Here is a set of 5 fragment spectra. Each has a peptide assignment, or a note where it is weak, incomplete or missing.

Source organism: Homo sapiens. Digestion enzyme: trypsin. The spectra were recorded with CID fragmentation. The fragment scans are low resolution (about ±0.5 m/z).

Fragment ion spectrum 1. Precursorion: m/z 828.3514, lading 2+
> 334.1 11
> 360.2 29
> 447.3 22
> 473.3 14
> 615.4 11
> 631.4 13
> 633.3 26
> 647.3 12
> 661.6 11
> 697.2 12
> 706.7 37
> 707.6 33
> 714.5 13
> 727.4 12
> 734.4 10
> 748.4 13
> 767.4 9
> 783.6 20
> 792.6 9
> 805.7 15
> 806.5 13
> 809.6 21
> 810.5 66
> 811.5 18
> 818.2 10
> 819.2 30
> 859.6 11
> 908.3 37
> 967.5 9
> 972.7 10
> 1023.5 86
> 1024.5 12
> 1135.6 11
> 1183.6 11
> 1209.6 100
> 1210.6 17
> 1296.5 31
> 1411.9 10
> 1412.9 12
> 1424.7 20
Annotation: 334.1 = b3 | 360.2 = y4 | 447.3 = b4 | 473.3 = y5 | 615.4 = b5-H2O or y6-H2O | 633.3 = b5 or y6 | 727.4 = y12 2+ | 734.4 = y7 | 748.4 = b6 | 819.2 = parent-H2O 2+ | 908.3 = y8 | 1023.5 = y9 | 1024.5 = y9 isotope | 1183.6 = b9 | 1209.6 = y10 | 1210.6 = y10 isotope | 1296.5 = b10 | 1424.7 = b12
Top candidate: DSMIWDC[Propionamide]TC[Carbamidomethyl]IGAGR 0.75

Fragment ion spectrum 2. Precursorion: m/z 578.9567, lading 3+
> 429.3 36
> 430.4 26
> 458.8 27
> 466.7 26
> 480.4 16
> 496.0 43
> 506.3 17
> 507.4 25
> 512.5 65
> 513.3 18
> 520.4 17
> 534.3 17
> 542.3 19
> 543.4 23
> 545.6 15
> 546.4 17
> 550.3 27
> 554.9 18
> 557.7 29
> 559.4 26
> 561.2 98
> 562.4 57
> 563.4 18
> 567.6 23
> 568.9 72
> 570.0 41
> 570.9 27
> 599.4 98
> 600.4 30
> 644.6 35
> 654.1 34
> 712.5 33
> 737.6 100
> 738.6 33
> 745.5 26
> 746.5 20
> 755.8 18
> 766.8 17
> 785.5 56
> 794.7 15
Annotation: 429.3 = y5 | 496.0 = y10 2+ | 512.5 = b8 2+ | 542.3 = y6 | 545.6 = y11 2+ | 568.9 = b9 2+ | 599.4 = y7 | 600.4 = y7 isotope | 654.1 = b11 2+ | 712.5 = y8 | 745.5 = b6
Top candidate: KDC[Carbamidomethyl]E[Methyl]VVMM[Oxidation]IGLPGAGK 0.35; alternatively KD[Methyl]C[Carbamidomethyl]EVVMM[Oxidation]IGLPGAGK 0.25; alternatively KDC[Carbamidomethyl]E[Methyl]VVM[Oxidation]MIGLPGAGK 0.15; alternatively K[Methyl]DC[Carbamidomethyl]EVVMM[Oxidation]IGLPGAGK 0.15

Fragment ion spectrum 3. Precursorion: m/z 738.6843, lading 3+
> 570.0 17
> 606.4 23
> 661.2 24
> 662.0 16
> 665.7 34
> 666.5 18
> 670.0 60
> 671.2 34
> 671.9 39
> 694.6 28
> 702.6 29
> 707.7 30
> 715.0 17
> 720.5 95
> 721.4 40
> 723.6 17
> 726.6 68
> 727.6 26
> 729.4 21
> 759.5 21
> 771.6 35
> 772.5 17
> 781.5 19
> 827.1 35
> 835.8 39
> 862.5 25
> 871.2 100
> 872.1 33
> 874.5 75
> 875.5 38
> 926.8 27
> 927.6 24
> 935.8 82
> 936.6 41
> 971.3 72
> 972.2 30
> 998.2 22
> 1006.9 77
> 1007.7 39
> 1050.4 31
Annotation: no assignments
Top candidate: unidentified

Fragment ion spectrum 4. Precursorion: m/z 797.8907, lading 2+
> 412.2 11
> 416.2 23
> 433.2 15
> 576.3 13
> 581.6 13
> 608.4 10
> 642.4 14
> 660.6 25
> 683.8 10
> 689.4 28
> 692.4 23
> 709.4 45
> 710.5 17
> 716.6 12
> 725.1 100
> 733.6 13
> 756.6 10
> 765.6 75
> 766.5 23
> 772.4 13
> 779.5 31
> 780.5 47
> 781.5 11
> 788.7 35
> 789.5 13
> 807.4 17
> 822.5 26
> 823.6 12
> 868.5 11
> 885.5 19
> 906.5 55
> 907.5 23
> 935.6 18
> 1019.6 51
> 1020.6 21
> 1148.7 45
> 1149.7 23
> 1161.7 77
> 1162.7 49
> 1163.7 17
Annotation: 416.2 = b5-H2O | 581.6 = y10 2+ | 608.4 = y5 | 642.4 = b7-H2O | 692.4 = y6-NH3 | 709.4 = y6 | 710.5 = y6 isotope | 788.7 = parent-H2O 2+ | 822.5 = y7 | 823.6 = y7 isotope | 868.5 = b9-H2O | 935.6 = y8 | 1161.7 = y10 | 1162.7 = y10 isotope
Top candidate: FGGGN[Deamidated]PELLTQM[Oxidation]VSK 0.35; alternatively FGGGNPELLTQM[Oxidation]VSK at M+1 0.30; alternatively FGGGNPELLTQ[Deamidated]M[Oxidation]VSK 0.05

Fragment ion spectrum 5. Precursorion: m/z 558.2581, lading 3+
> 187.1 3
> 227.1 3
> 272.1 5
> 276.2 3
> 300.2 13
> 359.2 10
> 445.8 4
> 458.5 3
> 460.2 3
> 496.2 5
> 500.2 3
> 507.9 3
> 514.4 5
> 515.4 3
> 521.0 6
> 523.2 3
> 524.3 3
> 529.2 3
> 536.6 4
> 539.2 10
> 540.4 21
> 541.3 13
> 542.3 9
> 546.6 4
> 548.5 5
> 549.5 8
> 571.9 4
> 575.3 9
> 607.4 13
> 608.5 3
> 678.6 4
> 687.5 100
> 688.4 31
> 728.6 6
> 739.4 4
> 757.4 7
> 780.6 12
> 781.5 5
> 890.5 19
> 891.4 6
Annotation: 187.1 = b2 | 276.2 = y2 | 539.2 = y13 3+
Top candidate: GEEIYSM[Oxidation]DEGIRTR at M+1 0.25; alternatively RDSRGGSSFPPC[Carbamidomethyl]GHR 0.10